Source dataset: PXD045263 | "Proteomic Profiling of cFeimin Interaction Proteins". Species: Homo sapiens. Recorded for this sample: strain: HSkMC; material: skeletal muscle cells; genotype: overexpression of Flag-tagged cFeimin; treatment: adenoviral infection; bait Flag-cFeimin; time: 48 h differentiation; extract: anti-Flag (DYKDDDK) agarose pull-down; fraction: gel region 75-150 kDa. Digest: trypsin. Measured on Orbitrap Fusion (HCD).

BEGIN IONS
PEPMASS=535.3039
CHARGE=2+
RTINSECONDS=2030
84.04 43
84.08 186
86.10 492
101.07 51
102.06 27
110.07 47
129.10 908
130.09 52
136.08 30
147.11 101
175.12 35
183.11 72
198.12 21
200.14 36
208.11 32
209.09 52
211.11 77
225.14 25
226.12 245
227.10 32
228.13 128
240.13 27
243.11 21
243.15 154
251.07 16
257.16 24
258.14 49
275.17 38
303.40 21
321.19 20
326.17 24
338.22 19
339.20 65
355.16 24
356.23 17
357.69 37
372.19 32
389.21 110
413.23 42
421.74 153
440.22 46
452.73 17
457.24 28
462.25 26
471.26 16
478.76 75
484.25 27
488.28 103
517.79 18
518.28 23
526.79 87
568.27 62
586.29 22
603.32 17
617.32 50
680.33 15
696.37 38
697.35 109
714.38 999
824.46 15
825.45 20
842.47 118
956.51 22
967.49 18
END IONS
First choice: LNKPEVNQK
Chance of being right: 99%
Elemental formula: C46H80N14O15 | Calculated monoisotopic mass: 1068.5928 Da | Explained intensity: 86% | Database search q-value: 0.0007 | Protein: Kinesin-like protein KIF11 (KIF11, P52732) | Residues: 360-368 | Taxon: Homo sapiens | Observed mass: 1068.593 Da | Termini: one end was not made by the enzyme | Residues whose order the peaks leave open: none
Explained peaks:
147.11,y1
275.17,y2
389.21,y3
488.28,y4
617.32,y5
714.38,y6
357.69,y6²⁺
842.47,y7
421.74,y7²⁺
956.51,y8
478.76,y8²⁺
228.13,b2
356.23,b3
462.25,b8²⁺
129.10,y1-H2O
130.09,y1-NH3
257.16,y2-H2O
258.14,y2-NH3
372.19,y3-NH3
471.26,y4-NH3
696.37,y6-H2O
697.35,y6-NH3
824.46,y7-H2O
825.45,y7-NH3
413.23,y7-NH3²⁺
211.11,b2-NH3
338.22,b3-H2O
339.20,b3-NH3
200.14,a2
526.79,precursor-NH3²⁺
209.09,int PE-H2O
227.10,int PE
243.11,int NQ
243.15,int NK
326.17,int PEV
440.22,int PEVN
568.27,int PEVNQ
84.04,imm E-H2O
84.08,imm K-NH3
86.10,imm L/I
101.07,imm Q
102.06,imm E